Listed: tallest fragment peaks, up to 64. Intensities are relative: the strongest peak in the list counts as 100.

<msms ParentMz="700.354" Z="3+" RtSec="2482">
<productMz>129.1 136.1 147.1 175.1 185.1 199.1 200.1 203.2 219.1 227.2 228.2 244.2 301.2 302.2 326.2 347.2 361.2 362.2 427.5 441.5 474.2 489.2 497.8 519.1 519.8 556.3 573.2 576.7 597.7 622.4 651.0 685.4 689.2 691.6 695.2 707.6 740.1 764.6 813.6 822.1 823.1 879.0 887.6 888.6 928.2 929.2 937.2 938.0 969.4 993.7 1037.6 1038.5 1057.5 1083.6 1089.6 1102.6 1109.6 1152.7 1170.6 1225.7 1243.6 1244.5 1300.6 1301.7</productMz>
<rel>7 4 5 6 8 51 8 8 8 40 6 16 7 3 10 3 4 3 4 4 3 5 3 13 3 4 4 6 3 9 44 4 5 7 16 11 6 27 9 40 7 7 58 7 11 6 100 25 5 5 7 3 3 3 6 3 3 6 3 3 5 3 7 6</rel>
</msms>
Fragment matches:
ion	m/z
y1 +K	147.1
y2 +P	244.2
y5 +TGS	489.2
y11	1243.6
y11^2	622.4
y12 +G	1300.6
y12^2	651.0
y13^2 +L	707.6
y14^2 +N	764.6
y15^2 +D	822.1
y16^2 +M	887.6
y17^2 +V	937.2
y18^2 +I	993.7
b2 +LI	227.2
b3 +V	326.2
y1-H2O	129.1
a2	199.1
y17-H2O^2 or b17^2	928.2
y11 M+1	1244.5
y12 M+1	1301.7
Top hit: LIVMDNLGPEQERDTGSPK 0.99
Calculated mass: 2098.0365 Da; Intensity explained: 64%; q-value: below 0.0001; Observed mass: 2098.040 Da; Order taken from the database: P9-D14, T15-S17

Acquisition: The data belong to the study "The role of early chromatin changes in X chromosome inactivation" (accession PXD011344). Source species: Mus musculus. Conditions of this sample: strain: TX1072 female embryonic stem cell line or derived clone; material: embryonic stem cell nuclear extract; extract: anti-FLAG immunoprecipitation, on-bead digest. The proteins underwent trypsin digestion. The instrument in this experiment was Orbitrap Fusion; ions were fragmented by HCD. Fragments were measured at unit resolution, so match them within 0.5 m/z.